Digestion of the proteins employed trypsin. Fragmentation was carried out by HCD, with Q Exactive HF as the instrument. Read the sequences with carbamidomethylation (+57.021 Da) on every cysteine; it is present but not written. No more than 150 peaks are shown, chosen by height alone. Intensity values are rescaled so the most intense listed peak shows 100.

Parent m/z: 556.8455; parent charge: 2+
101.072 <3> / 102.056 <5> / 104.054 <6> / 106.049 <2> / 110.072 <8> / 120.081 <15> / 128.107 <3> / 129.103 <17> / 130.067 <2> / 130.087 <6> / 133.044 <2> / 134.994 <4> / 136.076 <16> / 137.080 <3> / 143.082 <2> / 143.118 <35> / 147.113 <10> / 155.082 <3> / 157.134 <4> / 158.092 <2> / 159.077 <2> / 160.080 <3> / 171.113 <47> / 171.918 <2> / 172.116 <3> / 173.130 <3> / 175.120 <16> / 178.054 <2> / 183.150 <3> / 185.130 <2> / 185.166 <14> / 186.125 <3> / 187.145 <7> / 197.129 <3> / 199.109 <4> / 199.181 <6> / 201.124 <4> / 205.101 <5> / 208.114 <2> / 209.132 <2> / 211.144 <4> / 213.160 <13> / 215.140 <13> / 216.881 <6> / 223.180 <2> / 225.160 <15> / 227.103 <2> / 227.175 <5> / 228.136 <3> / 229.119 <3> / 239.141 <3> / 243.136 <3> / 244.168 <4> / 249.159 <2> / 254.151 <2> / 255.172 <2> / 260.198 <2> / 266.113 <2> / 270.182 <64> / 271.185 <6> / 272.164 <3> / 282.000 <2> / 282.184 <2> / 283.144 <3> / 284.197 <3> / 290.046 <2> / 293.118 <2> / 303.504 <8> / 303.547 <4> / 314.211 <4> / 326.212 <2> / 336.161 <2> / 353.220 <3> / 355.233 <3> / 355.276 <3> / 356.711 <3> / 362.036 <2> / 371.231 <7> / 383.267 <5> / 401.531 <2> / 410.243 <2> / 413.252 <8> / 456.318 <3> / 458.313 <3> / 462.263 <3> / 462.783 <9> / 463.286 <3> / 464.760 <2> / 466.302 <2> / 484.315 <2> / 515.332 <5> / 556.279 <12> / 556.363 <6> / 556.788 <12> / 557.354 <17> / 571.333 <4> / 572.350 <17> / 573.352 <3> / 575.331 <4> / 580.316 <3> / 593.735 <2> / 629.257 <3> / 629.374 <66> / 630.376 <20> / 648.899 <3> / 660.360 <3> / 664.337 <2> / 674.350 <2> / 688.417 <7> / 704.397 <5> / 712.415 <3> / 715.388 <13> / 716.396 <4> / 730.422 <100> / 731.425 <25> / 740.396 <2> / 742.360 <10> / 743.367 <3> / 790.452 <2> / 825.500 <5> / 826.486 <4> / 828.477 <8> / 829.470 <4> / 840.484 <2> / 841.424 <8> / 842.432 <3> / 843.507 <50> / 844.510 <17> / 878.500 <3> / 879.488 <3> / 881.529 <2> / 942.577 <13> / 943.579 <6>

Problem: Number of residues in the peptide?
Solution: Peptide length = 12 residues.

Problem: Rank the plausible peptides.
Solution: GIVLTGGGGLLR (0.99)

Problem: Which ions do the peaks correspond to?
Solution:
y1: 175.12
y4: 458.31
y5: 515.33
y6: 572.35
y7: 629.37
y8: 730.42
y9: 843.51
y10: 942.58
b2: 171.11
b3: 270.18
b4: 383.27
b5: 484.32
y1-17: 158.09
y8-18: 712.42
y8-18^2: 356.71
y9-18: 825.50
y9-17: 826.49
y9-18^2: 413.25
y10-18^2: 462.78
b5-18: 466.30
a2: 143.12
a5: 456.32
internal TG: 159.08
internal IV-28: 185.17
internal LT-28: 187.15
internal LT-18: 197.13
internal LL-28: 199.18
internal IV: 213.16
internal LT: 215.14
internal LL: 227.18
internal GGL: 228.14
internal GLL: 284.20
internal VLT: 314.21
internal VLTG: 371.23
b2 13C: 172.12
b3 13C: 271.19
y10-18^2 13C: 463.29
y6 13C: 573.35
y7 13C: 630.38
y8 13C: 731.43
y9 13C: 844.51
y10 13C: 943.58

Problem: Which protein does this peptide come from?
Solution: Cell shape-determining protein MreB (mreB, A0ABT6TDT0, Cohnella hashimotonis), residues 283 to 294.